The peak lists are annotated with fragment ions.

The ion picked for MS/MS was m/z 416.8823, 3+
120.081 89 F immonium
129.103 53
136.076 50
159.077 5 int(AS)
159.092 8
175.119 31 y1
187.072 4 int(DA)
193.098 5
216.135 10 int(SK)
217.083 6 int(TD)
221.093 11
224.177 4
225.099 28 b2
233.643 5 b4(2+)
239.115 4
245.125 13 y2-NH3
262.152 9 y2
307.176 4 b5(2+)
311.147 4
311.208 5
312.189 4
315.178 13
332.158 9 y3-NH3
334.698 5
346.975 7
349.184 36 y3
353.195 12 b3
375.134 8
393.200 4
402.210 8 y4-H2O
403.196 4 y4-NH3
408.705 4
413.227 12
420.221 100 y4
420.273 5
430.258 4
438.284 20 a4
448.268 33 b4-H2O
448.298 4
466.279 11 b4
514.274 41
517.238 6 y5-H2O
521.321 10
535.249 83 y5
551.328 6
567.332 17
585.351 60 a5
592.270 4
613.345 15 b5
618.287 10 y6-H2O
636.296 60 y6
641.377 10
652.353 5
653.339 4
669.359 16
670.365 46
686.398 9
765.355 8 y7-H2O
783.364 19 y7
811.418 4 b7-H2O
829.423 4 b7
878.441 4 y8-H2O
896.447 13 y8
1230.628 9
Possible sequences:
* HSKIFTDASSR (50%)
* HSKLFTDASSR (50%)
Precursor neutral mass: 1247.625 Da

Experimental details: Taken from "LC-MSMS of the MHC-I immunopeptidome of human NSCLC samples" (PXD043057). The sample under study is from Homo sapiens. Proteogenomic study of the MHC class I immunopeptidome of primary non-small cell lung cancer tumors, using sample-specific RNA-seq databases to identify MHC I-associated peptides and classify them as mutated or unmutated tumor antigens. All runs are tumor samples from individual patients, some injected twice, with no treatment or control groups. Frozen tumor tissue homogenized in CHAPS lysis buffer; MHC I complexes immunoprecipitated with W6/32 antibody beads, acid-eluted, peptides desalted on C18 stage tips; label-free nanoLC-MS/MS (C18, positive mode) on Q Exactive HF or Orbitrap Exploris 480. Experimental condition: material: lung tumor tissue; clinical group: non-small cell lung carcinoma; extract: MHC class I immunoprecipitation (W6/32), eluted peptides. Enzyme field: none; sample not digested.